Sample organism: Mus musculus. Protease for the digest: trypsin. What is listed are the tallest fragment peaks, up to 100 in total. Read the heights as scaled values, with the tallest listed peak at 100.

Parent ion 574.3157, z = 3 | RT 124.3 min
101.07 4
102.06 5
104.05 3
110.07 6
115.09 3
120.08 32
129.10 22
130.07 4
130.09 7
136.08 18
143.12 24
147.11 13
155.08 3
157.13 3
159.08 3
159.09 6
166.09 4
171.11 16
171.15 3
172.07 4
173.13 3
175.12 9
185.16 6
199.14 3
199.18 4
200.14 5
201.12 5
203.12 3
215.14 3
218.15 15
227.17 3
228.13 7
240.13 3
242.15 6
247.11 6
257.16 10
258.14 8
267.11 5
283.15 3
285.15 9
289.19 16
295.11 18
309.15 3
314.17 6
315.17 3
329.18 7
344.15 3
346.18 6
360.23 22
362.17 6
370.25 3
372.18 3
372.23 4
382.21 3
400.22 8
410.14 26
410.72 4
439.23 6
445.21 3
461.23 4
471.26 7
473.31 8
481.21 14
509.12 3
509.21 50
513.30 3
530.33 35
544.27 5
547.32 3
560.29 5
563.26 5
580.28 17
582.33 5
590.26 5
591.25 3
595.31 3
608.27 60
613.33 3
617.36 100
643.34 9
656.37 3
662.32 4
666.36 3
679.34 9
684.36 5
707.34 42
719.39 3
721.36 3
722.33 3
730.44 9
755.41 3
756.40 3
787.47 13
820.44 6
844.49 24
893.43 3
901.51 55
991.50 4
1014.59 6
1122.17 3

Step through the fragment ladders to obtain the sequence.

With m/z 574.3157 and charge 3+, the precursor has a neutral mass of 1719.925 Da.

y-ion ladder, read starting at the C-terminus, from H2O plus a proton (19.018):
y1 147.11: +128.09 = K
y2 218.15: +71.04 = A
y3 289.19: +71.04 = A
y4 360.23: +71.04 = A
y5 473.31: +113.08 = L/I
y6 530.33: +57.02 = G
y7 617.36: +87.03 = S
y8 730.44: +113.08 = L/I
y9 787.47: +57.03 = G
y10 844.49: +57.02 = G
y11 901.51: +57.02 = G
y12 1014.59: +113.08 = L/I
From the last y ion up to MH+: 706.34 = residues not identified by this step

Stepping through the b ions from the N-terminus, beginning from a proton (1.007):
b2 295.11: +294.10 = tentatively F + M(+15.99), or M + Y, order unknown
b3 410.14: +115.03 = D
b4 509.21: +99.07 = V
b5 608.27: +99.06 = V
b6 707.34: +99.07 = V

So far the sequence reads (294.10 Da)DVVVLGGGLSGLAAAK, with masses in place of the unread parts. Any L could be I.

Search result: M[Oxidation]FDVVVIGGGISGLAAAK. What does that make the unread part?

The gap of 294.10 is M[Oxidation]F, calculated 294.104.
The whole peptide comes to 1719.923 Da, against 1719.925 measured.

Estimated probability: 0.99
Assignments:
104.05 Imm-M
120.08 Imm-F
129.10 y1-H2O
130.09 y1-NH3
143.12 int(IG-CO)
147.11 y1
171.11 int(IG)
172.07 int(GGG)
199.14 int(VV)
200.14 y2-H2O
201.12 y2-NH3
218.15 y2
228.13 int(IGG)
240.13 int(GIS-H2O)
242.15 int(GLA)
258.14 int(GIS)
267.11 a2
285.15 int(IGGG)
289.19 y3
295.11 b2
314.17 int(DVV)
315.17 int(GGIS)
329.18 int(SGLA)
360.23 y4
362.17 int(FDV)
410.14 b3
445.21 b4-CH4SO
473.31 y5
481.21 a4
509.21 b4
513.30 y6-NH3
530.33 y6
544.27 b5-CH4SO
580.28 a5
590.26 b5-H2O
608.27 b5
617.36 y7
707.34 b6
730.44 y8
787.47 y9
844.49 y10
901.51 y11
1014.59 y12